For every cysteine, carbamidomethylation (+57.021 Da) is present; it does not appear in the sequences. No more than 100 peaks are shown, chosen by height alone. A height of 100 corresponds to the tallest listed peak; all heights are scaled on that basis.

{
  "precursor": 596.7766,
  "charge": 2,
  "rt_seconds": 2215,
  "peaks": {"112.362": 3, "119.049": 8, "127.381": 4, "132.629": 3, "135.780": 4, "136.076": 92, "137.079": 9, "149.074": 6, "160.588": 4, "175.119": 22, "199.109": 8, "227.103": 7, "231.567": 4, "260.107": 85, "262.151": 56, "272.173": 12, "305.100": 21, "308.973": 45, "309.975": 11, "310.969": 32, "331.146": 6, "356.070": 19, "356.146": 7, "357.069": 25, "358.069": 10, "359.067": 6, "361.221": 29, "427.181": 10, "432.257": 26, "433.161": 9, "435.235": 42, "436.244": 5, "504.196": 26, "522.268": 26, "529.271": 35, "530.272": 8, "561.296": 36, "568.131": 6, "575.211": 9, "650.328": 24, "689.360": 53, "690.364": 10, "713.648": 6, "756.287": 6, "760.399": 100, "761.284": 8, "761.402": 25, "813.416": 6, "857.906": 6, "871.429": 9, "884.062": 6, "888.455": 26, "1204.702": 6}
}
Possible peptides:
#1 [+42.0106]-MMQAQEAVSR [99%]
Modifications: acetylation on the N-terminus
Molecular formula: C47H81N15O17S2
Calculated monoisotopic mass: 1191.5376 Da
Precursor neutral mass: 1191.539 Da
Residues whose order the peaks leave open: M1-M2
Ion assignments: 175.119 = y1 | 260.107 = MQ internal | 262.151 = y2 | 305.100 = b2 | 331.146 = MQA internal | 361.221 = y3 | 432.257 = y4 | 433.161 = b3 | 504.196 = b4 | 561.296 = y5 | 689.360 = y6 | 690.364 = y6 isotope | 760.399 = y7 | 761.402 = y7 isotope | 871.429 = y8-NH3 | 888.455 = y8

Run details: Sample origin: Homo sapiens. The digesting enzyme was trypsin. Tandem mass spectra were obtained by HCD.